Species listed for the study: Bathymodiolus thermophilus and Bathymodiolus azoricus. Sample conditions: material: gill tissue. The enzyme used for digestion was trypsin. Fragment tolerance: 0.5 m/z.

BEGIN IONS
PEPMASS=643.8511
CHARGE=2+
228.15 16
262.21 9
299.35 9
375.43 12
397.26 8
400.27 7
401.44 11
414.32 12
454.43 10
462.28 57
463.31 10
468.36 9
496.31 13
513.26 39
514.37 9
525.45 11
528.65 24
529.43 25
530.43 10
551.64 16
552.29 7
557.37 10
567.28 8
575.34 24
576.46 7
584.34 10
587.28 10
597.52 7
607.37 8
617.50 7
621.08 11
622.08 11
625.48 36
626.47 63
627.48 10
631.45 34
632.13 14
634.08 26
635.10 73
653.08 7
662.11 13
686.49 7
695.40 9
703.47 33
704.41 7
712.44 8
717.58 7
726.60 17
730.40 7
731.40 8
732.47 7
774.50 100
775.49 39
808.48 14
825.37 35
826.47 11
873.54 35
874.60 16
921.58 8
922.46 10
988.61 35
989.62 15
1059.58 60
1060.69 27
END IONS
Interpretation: LNADVAQISIDK
Reliability: confident
Other possibilities: none
Formula: C55H95N15O20
Theoretical neutral mass: 1285.6878 Da
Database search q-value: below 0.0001
Neutral mass: 1285.688 Da
Peak assignments: 228.15 -> b2, 262.21 -> y2, 397.26 -> b4-NH3, 414.32 -> b4, 462.28 -> y4, 463.31 -> y4 M+1, 496.31 -> b5-NH3, 513.26 -> b5, 514.37 -> b5 M+1, 557.37 -> y5-H2O, 567.28 -> b6-NH3, 575.34 -> y5, 576.46 -> y5 M+1, 584.34 -> b6, 587.28 -> y11++, 635.10 -> parent-H2O++, 686.49 -> y6-NH3, 695.40 -> b7-NH3, 703.47 -> y6, 704.41 -> y6 M+1, 712.44 -> b7, 774.50 -> y7, 775.49 -> y7 M+1, 808.48 -> b8-NH3, 825.37 -> b8, 826.47 -> b8 M+1, 873.54 -> y8, 874.60 -> y8 M+1, 988.61 -> y9, 989.62 -> y9 M+1, 1059.58 -> y10, 1060.69 -> y10 M+1